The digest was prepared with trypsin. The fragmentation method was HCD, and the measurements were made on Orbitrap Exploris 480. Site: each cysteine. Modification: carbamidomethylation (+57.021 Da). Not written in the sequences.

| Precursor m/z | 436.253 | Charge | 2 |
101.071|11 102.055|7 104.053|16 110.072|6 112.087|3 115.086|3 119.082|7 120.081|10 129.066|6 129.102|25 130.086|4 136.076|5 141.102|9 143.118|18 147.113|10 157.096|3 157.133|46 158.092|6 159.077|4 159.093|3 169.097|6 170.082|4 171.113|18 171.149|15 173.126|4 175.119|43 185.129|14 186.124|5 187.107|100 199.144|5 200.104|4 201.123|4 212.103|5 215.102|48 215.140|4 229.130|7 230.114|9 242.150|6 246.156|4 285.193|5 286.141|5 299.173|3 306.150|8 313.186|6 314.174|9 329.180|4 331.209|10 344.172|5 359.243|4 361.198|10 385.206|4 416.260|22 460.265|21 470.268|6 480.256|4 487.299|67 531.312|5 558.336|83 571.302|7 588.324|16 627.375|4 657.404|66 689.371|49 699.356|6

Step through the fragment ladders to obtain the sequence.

Since the precursor at m/z 436.253 has charge 2+, its neutral mass is 870.491 Da.

y series, reading in from the C-terminus, initial value water plus a proton (19.018):
y1 175.119: +156.101 = R
y2 246.156: +71.037 = A
y3 359.243: +113.087 = L/I
y4 416.260: +57.017 = G
y5 487.299: +71.039 = A
y6 558.336: +71.037 = A
y7 657.404: +99.068 = V
Spacing between the final y ion and MH+: 214.09 = a gap that may be D + V (this step gives no order)

b ladder from the N-terminus, baseline proton = 1.007:
b2 215.102: +214.095 = a gap that may be D + V (this step gives no order)
b3 314.174: +99.072 = V
b4 385.206: +71.032 = A

Reading, N- to C-terminus: [gap 214.095]VAAGLAR (unresolved stretches are given as masses). Leu and Ile weigh the same, so both are written L.

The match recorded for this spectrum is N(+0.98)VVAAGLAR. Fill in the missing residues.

214.095 Da is N(+0.98)V, whose residues add up to 214.095.
The peptide's calculated mass is 870.492 Da.

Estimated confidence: almost certain, 98%
Fragment ions: 175.12 -> y1 | 246.16 -> y2 | 359.24 -> y3 | 416.26 -> y4 | 487.30 -> y5 | 558.34 -> y6 | 657.40 -> y7 | 215.10 -> b2 | 314.17 -> b3 | 385.21 -> b4 | 158.09 -> y1-NH3 | 229.13 -> y2-NH3 | 470.27 -> y5-NH3 | 187.11 -> a2 | 101.07 -> int. AG-CO | 129.07 -> int. AG | 143.12 -> int. VA-CO | 157.13 -> int. LA-CO | 171.11 -> int. VA | 171.15 -> int. VV-CO | 185.13 -> int. LA | 199.14 -> int. VV | 200.10 -> int. AAG | 242.15 -> int. VAA | 299.17 -> int. VAAG | 313.19 -> int. AAGL | 112.09 -> immonium R-NH3